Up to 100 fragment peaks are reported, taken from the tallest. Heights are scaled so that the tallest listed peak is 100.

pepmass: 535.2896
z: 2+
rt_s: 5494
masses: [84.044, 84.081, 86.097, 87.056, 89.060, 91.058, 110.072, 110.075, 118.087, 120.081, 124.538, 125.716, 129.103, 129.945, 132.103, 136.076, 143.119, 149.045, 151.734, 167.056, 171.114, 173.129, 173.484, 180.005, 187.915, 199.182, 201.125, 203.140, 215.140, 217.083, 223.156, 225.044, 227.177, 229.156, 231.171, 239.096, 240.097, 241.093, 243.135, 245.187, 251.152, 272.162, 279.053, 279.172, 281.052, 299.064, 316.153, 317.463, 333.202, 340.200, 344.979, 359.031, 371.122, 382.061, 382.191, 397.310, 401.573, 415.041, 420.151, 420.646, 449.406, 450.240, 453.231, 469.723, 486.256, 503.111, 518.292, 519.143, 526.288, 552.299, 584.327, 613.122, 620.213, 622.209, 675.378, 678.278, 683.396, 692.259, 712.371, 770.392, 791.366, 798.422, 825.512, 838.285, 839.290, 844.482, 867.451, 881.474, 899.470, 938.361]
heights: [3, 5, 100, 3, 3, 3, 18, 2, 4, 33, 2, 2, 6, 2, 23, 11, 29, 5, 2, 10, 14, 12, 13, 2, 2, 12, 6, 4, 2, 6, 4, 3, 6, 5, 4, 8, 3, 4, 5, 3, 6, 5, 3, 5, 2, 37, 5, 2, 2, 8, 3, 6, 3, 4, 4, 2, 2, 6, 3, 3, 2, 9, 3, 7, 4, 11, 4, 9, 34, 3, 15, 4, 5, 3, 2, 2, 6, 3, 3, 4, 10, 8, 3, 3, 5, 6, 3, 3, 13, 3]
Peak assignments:
mz,ion
132.103,y1
203.140,y2
340.200,y3
584.327,y5
683.396,y6
798.422,y7
899.470,y8
450.240,y8^2
171.114,b2
272.162,b3
486.256,b5
867.451,b8
712.371,b7-H2O
143.119,a2
526.288,precursor-H2O^2
215.140,int(LT)
217.083,int(TD)
223.156,int(LH-CO)
251.152,int(LH)
316.153,int(TDV)
382.191,int(MLH)
453.231,int(MLHA)
86.097,Imm-L/I
110.072,Imm-H
Peptide: GLTDVMLHAL 0.99
Molecular formula: C47H80N12O14S; Intensity explained: 48%; Cleavages seen: 7 of 9; Source protein: E3 ubiquitin-protein ligase HUWE1 (HUWE1, Q7Z6Z7); Location: 580-589; Protein's organism: Homo sapiens

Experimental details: The sample analysed here came from Homo sapiens. Sample conditions: run type: fraction series; strain: SK-N-MC expressing HLA-A*02:01; material: cells; health: Ewing sarcoma; treatment: interferon gamma; dose: 100 IU/mL; time: 24 h; extract: HLA class I peptides (bb7.2 immunoprecipitation); fraction: 2. Data were acquired on peptides that had not been treated with a protease. Fragmentation by HCD; spectra measured on Orbitrap Fusion.